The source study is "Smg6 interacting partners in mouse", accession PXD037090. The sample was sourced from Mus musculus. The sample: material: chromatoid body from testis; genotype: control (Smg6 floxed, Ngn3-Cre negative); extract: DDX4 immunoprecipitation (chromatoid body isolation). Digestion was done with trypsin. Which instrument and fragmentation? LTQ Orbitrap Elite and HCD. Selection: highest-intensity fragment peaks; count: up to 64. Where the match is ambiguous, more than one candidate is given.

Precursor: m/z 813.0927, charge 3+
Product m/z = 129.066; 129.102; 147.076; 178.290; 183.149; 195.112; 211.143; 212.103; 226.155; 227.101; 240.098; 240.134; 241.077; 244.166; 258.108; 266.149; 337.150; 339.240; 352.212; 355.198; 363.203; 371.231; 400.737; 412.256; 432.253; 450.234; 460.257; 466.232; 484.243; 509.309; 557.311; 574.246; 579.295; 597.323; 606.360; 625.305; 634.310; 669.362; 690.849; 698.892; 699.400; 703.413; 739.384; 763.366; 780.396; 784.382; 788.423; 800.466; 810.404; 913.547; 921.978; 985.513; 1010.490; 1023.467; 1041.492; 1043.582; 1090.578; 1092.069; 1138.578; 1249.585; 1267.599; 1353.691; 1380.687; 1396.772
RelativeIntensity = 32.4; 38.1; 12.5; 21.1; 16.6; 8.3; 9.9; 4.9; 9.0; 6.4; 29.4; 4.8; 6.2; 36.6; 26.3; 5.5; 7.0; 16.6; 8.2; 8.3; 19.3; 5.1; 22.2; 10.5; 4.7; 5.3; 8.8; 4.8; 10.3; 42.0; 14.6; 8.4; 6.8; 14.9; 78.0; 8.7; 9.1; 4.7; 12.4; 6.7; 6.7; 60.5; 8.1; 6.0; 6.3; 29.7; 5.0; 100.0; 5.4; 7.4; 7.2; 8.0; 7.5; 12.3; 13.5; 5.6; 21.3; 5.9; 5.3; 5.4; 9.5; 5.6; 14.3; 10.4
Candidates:
1) EQPLKSDQDPEKELPPPPPAPK (confidence 99%)
Elemental formula: C109H173N27O36
Matched intensity: 73%
Bonds covered: 10 of 21
Source protein: Tudor domain-containing protein 7 (Tdrd7, Q8K1H1)
Peak annotations:
| m/z | ion |
|---|---|
| 244.166 | y2 |
| 412.256 | y4 |
| 509.309 | y5 |
| 606.360 | y6 |
| 703.413 | y7 |
| 352.212 | y7²⁺ |
| 800.466 | y8 |
| 400.737 | y8²⁺ |
| 913.547 | y9 |
| 1396.772 | y13 |
| 698.892 | y13²⁺ |
| 985.513 | y18²⁺ |
| 1090.578 | y20²⁺ |
| 258.108 | b2 |
| 1041.492 | b9 |
| 129.102 | y1-H2O |
| 226.155 | y2-H2O |
| 240.098 | b2-H2O |
| 337.150 | b3-H2O |
| 450.234 | b4-H2O |
| 780.396 | b7-H2O |
| 1023.467 | b9-H2O |
| 810.404 | b14-H2O²⁺ |
| 183.149 | internal-PL-CO |
| 195.112 | internal-PP |
| 211.143 | internal-PL |
| 227.101 | internal-PE |
| 266.149 | internal-PPA |
| 339.240 | internal-PLK |
| 355.198 | internal-PEK |
| 363.203 | internal-PPPA |
| 371.231 | internal-KEL |
| 460.257 | internal-PPPPA |
| 484.243 | internal-PEKE |
| 557.311 | internal-PPPPPA |
| 597.323 | internal-PEKEL |